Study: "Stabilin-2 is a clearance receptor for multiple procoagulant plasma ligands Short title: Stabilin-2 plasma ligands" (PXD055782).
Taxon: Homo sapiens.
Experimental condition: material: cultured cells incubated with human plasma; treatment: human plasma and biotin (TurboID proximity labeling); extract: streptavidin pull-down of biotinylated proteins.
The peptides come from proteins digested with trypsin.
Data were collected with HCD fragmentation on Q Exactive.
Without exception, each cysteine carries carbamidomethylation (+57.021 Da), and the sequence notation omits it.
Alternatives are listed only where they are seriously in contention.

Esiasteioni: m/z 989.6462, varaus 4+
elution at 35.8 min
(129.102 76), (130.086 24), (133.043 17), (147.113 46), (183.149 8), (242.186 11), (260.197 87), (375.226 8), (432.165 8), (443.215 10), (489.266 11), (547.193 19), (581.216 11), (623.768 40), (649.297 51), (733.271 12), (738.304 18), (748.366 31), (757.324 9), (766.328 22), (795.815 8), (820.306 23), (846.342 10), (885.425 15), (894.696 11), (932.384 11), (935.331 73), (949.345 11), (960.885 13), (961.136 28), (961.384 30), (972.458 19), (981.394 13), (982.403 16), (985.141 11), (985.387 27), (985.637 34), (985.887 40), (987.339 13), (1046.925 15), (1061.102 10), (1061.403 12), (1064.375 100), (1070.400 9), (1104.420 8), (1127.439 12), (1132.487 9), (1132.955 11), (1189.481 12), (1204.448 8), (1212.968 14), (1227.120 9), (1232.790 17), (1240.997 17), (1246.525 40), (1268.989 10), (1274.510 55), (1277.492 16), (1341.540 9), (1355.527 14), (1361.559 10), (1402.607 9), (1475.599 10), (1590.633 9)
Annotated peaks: y1+ +K 147.113, y2+ +L 260.197, y3+ +D 375.226, y4+ +N 489.266, y5+ +C 649.297, y6+ +V 748.366, y7+ +H 885.425, y7++ 443.215, y8+ +S 972.458, y9+ +C 1132.487, y11+ +GG 1246.525, y11++ 623.768, y12+ +N[+0.9840] 1361.559, y13+ +N 1475.599, y13++ 738.304, y14+ +D 1590.633, y14++ 795.815, y20++ 1132.955, y21++ +C 1212.968, y22++ +E 1277.492, y23++ +K 1341.540, y23+++ 894.696, y32++++ 960.885, b3+ +DCR 432.165, b4+ +D 547.193, b5+ +W 733.271, b6+ +S 820.306, b7+ +D 935.331, b8+ +E 1064.375, b9++ +P 581.216, b10+ +I 1274.510, b11+ +K 1402.607, b12++ +E 766.328, b13++ +C 846.342, b16++ +GTN 982.403, b17++ +E 1046.925, b20++ +CLD 1240.997, b22++ +NN[+0.9840] 1355.527, b31+++ 1232.790, y1-H2O+ 129.102, y1-NH3+ 130.086, y2-H2O+ 242.186, y21-NH3++ 1204.448, b12-H2O++ 757.324, prec-H2O++++ 985.141, prec-NH3++++ 985.387, Imm-C(cam) 133.043, y32++++ M+1 961.136, y32++++ M+2 961.384, prec-NH3++++ M+1 985.637, prec-NH3++++ M+2 985.887
ID: DCRDWSDEPIKECGTNECLDNN[+0.9840]GGCSHVCNDLK (0.99)
Modifications: deamidation on N22 | Monoisotopic mass: 3954.5608 Da | Matched intensity: 90% | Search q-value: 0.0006 | Protein match: Low-density lipoprotein receptor (LDLR, P01130) | Precursor neutral mass: 3954.556 Da | Stretches of unproven order: C2-R3, G14-N16, C18-L19